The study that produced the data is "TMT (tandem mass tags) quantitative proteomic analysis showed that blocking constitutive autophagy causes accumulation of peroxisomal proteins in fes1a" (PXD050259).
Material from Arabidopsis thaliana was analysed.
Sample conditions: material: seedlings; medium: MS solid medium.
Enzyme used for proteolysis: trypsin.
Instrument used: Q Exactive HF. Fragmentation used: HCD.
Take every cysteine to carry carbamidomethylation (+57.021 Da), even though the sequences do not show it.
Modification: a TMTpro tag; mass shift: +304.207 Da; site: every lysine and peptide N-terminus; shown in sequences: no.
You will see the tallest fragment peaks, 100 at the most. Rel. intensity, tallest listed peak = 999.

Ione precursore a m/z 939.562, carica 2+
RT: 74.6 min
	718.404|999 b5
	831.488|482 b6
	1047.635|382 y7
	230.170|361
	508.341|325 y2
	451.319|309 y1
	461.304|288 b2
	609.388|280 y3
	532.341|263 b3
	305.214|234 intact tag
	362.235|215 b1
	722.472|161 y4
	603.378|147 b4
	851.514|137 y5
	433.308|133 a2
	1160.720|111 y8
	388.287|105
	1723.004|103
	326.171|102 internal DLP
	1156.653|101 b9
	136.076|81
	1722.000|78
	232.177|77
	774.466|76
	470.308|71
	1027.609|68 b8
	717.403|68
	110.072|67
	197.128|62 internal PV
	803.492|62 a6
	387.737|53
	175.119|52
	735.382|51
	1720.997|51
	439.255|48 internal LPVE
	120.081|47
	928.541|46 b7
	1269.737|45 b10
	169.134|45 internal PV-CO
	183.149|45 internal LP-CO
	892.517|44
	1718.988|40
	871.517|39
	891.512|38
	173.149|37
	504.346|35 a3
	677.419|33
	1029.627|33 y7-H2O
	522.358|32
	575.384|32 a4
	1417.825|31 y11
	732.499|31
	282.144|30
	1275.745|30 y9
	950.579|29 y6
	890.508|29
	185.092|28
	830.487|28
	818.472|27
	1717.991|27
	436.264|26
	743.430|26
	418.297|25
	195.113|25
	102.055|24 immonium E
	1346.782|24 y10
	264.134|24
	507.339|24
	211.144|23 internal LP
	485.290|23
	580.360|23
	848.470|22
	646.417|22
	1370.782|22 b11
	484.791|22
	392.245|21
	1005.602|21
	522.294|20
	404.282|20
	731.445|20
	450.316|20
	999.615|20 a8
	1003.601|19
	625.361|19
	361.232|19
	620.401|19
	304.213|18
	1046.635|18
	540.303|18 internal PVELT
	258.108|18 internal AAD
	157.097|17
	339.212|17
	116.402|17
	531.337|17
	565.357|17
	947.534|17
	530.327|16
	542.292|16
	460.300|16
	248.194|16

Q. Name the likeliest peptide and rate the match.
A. GVAADLPVELTGK (prob. 99%)